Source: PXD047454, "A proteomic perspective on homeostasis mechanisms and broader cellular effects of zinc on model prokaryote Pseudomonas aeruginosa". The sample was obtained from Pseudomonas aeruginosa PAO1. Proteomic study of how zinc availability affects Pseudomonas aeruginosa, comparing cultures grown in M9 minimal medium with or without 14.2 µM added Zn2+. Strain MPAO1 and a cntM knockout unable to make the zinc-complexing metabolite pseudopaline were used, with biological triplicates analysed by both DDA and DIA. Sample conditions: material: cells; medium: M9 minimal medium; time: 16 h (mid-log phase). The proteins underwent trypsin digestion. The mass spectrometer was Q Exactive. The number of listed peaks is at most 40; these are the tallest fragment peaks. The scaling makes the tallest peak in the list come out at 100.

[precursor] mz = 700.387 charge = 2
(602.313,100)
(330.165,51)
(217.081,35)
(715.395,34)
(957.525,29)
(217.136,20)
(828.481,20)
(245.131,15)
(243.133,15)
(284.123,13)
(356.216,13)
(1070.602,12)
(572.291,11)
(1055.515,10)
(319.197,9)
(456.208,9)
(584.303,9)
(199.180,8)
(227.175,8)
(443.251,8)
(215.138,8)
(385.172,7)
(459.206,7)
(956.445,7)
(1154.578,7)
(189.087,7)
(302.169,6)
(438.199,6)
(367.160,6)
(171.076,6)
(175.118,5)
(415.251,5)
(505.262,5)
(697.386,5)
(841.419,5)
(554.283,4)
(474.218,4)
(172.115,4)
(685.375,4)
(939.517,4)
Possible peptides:
  TDLLEILPGETAK [99%]
Mods: none
Chemical formula: C62H106N14O22
Calculated mass: 1398.7606 Da
Explained intensity: 81%
Bonds covered: 8 of 12
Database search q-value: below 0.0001
Species: Pseudomonas aeruginosa
Precursor neutral mass: 1398.759 Da
Fragment annotation: y3 at 319.20; y5 at 505.26; y6 at 602.31; y7 at 715.40; y8 at 828.48; y9 at 957.53; y10 at 1070.60; b2 at 217.08; b3 at 330.17; b4 at 443.25; b5 at 572.29; b6 at 685.38; y6-H2O at 584.30; y7-H2O at 697.39; y9-H2O at 939.52; b5-H2O at 554.28; a2 at 189.09; a3 at 302.17; a4 at 415.25; int. LL-CO at 199.18; int. LE-CO at 215.14; int. LL at 227.18; int. LE at 243.13; int. PGE at 284.12; int. LLE at 356.22; int. PGET at 385.17; int. PGETA at 456.21
Likely also present: MLVVDENFYLR/2 at m/z 699.86, with y1 at 175.12; b2 at 245.13; y6 at 841.42; y7 at 956.45; y8 at 1055.52; y9 at 1154.58